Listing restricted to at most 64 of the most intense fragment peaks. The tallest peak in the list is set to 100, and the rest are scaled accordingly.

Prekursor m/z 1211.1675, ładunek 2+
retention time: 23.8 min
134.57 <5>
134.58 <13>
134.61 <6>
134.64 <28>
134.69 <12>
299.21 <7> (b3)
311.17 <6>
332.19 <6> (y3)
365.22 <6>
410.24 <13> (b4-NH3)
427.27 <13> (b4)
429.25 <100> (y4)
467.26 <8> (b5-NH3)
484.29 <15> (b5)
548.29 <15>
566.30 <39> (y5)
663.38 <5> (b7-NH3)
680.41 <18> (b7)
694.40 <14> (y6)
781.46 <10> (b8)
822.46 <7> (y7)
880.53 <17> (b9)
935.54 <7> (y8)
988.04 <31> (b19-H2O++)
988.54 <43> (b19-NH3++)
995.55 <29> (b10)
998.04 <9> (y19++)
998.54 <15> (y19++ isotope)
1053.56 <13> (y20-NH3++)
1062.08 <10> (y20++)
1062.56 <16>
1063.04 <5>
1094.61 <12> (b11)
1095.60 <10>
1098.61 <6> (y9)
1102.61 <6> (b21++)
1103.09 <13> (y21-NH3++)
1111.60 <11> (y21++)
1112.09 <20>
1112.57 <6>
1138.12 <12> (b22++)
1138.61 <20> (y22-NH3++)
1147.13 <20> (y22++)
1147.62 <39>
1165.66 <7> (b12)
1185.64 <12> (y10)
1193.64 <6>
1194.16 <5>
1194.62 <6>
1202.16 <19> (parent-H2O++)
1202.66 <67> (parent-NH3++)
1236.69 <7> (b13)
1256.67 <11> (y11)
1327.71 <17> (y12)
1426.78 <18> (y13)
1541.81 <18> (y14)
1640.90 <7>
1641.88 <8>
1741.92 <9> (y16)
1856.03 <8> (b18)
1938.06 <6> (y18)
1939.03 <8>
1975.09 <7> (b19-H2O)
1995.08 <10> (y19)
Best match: KAVQGPVTVDVAASYLQKHPNAK
Certainty: high
Not ruled out: none in contention
Modified residues: none
Monoisotopic mass: 2420.3176 Da
Error: +1.2 ppm
Intensity explained: 77%
Backbone bonds with an ion: 21 of 22
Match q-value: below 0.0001
Protein's organism: Akkermansia muciniphila
Precursor neutral mass: 2420.320 Da
Order not fixed by the main ion series: P6-V7

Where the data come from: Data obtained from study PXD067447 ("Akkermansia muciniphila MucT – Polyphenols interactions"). The analysed material came from Akkermansia muciniphila ATCC BAA-835. Conditions of this sample: strain: MucT (ATCC BAA-835); material: cells; medium: basal medium; treatment: vehicle control; time: 21 h. Protein digestion was performed with trypsin. Acquisition: HCD on Orbitrap Exploris 480.